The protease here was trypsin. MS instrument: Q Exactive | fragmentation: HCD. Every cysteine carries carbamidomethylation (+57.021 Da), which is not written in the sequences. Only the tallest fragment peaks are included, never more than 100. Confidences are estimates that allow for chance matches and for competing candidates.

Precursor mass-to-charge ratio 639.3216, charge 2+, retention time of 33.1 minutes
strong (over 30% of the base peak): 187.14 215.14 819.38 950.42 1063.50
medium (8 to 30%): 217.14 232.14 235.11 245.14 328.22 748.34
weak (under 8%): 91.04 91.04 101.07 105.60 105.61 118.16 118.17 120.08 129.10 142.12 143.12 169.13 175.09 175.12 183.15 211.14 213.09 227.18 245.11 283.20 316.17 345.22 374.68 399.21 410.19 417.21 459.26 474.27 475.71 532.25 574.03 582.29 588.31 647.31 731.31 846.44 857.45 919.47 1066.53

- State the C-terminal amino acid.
  It is arginine (R).

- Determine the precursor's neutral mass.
  First m/z − 1.00728, then × 2: 1276.629 Da.

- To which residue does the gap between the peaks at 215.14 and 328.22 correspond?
  That is a gap of 113.08, so it matches leucine or isoleucine (L/I) (residue mass 113.08).

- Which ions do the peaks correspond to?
  175.12 -> y1 +R; 232.14 -> y2 +G; 345.22 -> y3 +I; 474.27 -> y4 +E; 588.31 -> y5 +N; 748.34 -> y6 +C; 374.68 -> y6^2; 819.38 -> y7 +A; 410.19 -> y7^2; 950.42 -> y8 +M; 475.71 -> y8^2; 1063.50 -> y9 +I; 532.25 -> y9^2; 215.14 -> b2 +TI; 328.22 -> b3 +I; 459.26 -> b4 +M; 731.31 -> y6-17; 187.14 -> a2; 227.18 -> II internal; 316.17 -> IMA internal

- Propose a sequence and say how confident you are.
  TIIMACNEIGR
Chance of being right: 99%

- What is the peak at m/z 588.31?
  What appears at m/z 588.31 is y5, namely the last 5 residues (NEIGR), charge 1+.